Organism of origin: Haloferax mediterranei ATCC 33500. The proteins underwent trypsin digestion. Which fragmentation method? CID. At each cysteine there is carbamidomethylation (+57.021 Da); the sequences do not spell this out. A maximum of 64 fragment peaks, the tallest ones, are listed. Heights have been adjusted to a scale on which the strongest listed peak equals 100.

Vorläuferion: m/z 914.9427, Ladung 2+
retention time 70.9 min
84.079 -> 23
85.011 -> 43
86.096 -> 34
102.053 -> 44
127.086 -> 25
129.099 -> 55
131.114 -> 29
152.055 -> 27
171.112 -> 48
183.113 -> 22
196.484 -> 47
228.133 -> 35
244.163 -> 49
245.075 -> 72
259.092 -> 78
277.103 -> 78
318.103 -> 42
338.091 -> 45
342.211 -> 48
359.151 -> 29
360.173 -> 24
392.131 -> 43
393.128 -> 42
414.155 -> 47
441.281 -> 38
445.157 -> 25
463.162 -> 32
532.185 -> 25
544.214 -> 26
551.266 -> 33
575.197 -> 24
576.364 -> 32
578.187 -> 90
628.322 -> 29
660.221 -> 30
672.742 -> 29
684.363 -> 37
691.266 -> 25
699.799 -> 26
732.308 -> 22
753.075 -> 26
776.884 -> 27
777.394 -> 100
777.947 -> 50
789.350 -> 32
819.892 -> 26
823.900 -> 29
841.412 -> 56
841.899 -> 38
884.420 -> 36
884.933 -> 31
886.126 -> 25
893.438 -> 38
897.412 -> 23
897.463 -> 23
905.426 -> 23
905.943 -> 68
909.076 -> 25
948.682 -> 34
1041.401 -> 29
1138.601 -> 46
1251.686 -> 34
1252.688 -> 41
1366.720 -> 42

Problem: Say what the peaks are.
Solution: 578.187 is y5, 277.103 is y2, 259.092 is y2-18, 905.943 is precursor-18^2, 841.412 is b15^2, 171.112 is b2, 342.211 is b3, 1138.601 is b10, 392.131 is y3, 1366.720 is b12, 1252.688 is b11 13C, 441.281 is b4, 86.096 is imm(L/I), 1251.686 is b11, 463.162 is y4, 776.884 is b14^2, 691.266 is y6, 445.157 is y4-18

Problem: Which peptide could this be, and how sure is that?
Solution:
1. LGK[+43.0058]VFEGHNILDADEE	85%

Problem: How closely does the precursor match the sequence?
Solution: Error in ppm: +3.8 (calculated m/z 914.9392).

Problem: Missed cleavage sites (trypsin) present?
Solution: Missed cleavages: none.

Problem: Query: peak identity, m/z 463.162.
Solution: m/z 463.162: y4, the last 4 residues (ADEE), charge 1+.